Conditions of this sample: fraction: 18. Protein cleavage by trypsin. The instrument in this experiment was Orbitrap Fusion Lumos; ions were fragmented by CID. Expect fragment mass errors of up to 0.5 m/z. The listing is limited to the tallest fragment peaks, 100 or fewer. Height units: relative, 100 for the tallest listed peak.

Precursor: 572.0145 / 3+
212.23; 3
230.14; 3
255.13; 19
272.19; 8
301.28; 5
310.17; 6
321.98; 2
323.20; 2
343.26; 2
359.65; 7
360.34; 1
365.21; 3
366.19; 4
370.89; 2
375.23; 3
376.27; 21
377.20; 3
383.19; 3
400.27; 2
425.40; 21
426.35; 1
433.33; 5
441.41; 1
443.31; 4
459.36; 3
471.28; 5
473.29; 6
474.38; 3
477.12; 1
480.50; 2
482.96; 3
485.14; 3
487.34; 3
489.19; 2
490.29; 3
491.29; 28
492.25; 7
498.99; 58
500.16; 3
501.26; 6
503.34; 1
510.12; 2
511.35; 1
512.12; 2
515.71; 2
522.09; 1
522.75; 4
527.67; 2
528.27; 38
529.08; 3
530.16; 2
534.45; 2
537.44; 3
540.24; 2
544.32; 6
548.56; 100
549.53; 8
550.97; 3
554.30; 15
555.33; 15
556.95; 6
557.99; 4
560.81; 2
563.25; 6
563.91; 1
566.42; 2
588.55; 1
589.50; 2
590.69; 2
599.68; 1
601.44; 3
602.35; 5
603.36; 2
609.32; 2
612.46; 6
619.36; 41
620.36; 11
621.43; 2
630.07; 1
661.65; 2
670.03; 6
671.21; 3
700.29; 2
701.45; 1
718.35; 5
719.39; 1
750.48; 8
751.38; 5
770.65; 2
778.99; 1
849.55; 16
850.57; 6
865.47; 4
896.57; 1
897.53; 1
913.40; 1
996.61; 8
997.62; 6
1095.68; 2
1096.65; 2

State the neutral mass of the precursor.
It comes to 1713.022 Da, via (m/z − 1.00728) × 3.

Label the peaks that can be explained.
y1 at 376.27 | y1 isotope at 377.20 | b6++ at 425.40 | y5++ at 433.33 | b2 at 443.31 | y2-H2O at 473.29 | y6++ at 482.96 | y2 at 491.29 | y2 isotope at 492.25 | b7++ at 498.99 | b8++ at 548.56 | y3-NH3 at 602.35 | b9++ at 612.46 | y3 at 619.36 | y4 at 718.35 | y4 isotope at 719.39 | b5 at 750.48 | b5 isotope at 751.38 | b6 at 849.55 | b6 isotope at 850.57 | y5 at 865.47 | b7 at 996.61 | b7 isotope at 997.62 | b8 at 1095.68 | b8 isotope at 1096.65

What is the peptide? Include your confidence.
(+229.16)-NVPPIVFVQDK(+229.16)
Conf.: 99%
Other possibilities: -

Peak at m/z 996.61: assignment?
Peak at m/z 996.61, assigned b7: the first 7 residues (NVPPIVF), charge 1+.